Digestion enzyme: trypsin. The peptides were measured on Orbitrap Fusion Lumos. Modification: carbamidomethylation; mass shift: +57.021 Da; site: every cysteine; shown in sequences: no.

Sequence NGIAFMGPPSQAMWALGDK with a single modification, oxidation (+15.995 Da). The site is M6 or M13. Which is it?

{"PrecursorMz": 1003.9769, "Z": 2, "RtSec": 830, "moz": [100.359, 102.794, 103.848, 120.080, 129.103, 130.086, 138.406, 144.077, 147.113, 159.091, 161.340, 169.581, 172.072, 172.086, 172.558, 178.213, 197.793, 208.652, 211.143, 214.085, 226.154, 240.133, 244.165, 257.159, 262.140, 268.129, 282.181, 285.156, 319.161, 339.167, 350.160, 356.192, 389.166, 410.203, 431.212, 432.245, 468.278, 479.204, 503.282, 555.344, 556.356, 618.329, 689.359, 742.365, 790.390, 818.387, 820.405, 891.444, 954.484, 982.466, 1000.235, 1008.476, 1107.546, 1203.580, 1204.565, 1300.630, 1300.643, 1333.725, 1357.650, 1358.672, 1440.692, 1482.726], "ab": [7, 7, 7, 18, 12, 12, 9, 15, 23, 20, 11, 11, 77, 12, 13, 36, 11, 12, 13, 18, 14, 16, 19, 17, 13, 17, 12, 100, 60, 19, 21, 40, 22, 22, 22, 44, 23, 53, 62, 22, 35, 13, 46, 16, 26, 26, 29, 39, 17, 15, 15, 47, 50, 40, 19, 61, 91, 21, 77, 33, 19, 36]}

With the modification at M6, the peptide reads NGIAFM(ox)GPPSQAMWALGDK. The fragment evidence, y11 at 1203.580, y12 at 1300.630 and y13 at 1357.650, agrees with M6 but not with M13.

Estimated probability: 99%
Assigned peaks:
120.080: Imm-F
129.103: y1-H2O
130.086: y1-NH3
144.077: a2
147.113: y1
159.091: Imm-W
172.072: b2
257.159: a3
262.140: y2
268.129: b3-NH3
285.156: b3
319.161: y3
339.167: b4-NH3
356.192: b4
389.166: internal-AMW
410.203: internal-PPSQ
432.245: y4
503.282: y5
689.359: y6
820.405: y7
891.444: y8
1203.580: y11
1300.630: y12
1357.650: y13
1440.692: y14-CH4SO